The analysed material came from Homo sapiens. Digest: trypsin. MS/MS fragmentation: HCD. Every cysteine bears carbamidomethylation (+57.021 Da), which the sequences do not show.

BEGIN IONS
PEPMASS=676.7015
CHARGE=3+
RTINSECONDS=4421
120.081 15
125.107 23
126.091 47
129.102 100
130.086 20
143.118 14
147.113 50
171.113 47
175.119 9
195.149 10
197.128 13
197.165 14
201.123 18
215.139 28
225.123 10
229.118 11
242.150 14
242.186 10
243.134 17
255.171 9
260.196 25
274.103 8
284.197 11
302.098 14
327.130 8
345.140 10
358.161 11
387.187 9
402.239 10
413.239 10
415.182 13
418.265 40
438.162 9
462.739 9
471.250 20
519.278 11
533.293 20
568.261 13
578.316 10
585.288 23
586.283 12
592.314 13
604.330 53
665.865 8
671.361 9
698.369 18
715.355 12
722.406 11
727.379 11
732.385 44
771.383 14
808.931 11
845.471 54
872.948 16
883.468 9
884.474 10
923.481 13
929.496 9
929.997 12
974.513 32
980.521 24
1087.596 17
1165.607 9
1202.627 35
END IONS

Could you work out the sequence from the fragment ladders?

Given a precursor m/z of 676.7015 and a charge of 3+, the neutral mass equals 2027.083 Da.

From a start of water plus a proton (19.018), the y ions read from the C-terminal end:
y1 147.113: +128.095 = K
y2 260.196: +113.083 = L/I
y4 418.265: +158.069 = a gap that fits A + S, or G + T (order open)
y5 533.293: +115.028 = D
y6 604.330: +71.037 = A
y7 732.385: +128.055 = Q
y8 845.471: +113.086 = L/I
y9 974.513: +129.042 = E
y10 1087.596: +113.083 = L/I
y11 1202.627: +115.031 = D
Delta (MH+ - last y): 825.46 = a stretch that the mass alone does not identify

Beginning at a proton (1.007), read the b ions from the N-terminus:
b ion 171.113: +170.106 = a gap that fits A + V, or G + L/I (order open)
b ion 284.197: +113.084 = L/I
b ion 413.239: +129.042 = E
b ion 585.288: +172.049 = a gap that fits D + G (order open)
b ion 698.369: +113.081 = L/I

From b 698.369, y 1202.627 and the neutral mass: 128.10 = K

Together the steps give {170.106}LE{172.049}LKDLELQAD{158.069}LK, with each open stretch written as its mass. I and L are not distinguished.

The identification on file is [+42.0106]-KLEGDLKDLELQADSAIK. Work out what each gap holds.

The gap of 170.106 is [+42.0106]-K, calculated 170.106.
The gap of 172.049 is GD, calculated 172.048.
The gap of 158.069 is SA, calculated 158.069.
Whole peptide: calculated 2027.079 Da, measured 2027.083.

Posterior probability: 99%
Fragment matches: 129.102 is y1-H2O; 130.086 is y1-NH3; 143.118 is a1; 147.113 is y1; 171.113 is b1; 201.123 is y4-NH3^2; 215.139 is internal LE-CO; 225.123 is internal LE-H2O; 229.118 is internal DL; 242.150 is internal LQ; 242.186 is y2-H2O; 243.134 is internal LE; 260.196 is y2; 274.103 is internal ADS; 284.197 is b2; 302.098 is internal EGD; 345.140 is internal ADSA; 358.161 is internal DLE; 387.187 is internal DSAI; 413.239 is b3; 415.182 is internal LEGD; 418.265 is y4; 462.739 is b8-NH3^2; 471.250 is b8^2; 519.278 is b9-NH3^2; 533.293 is y5; 568.261 is b5-NH3; 585.288 is b5; 592.314 is b10^2; 604.330 is y6; 665.865 is y12^2; 698.369 is b6; 715.355 is y7-NH3; 722.406 is y13^2; 732.385 is y7; 845.471 is y8; 872.948 is y16^2; 923.481 is b8-H2O; 929.496 is y17^2; 929.997 is y17^2+i; 974.513 is y9; 1087.596 is y10; 1165.607 is b10-H2O; 1202.627 is y11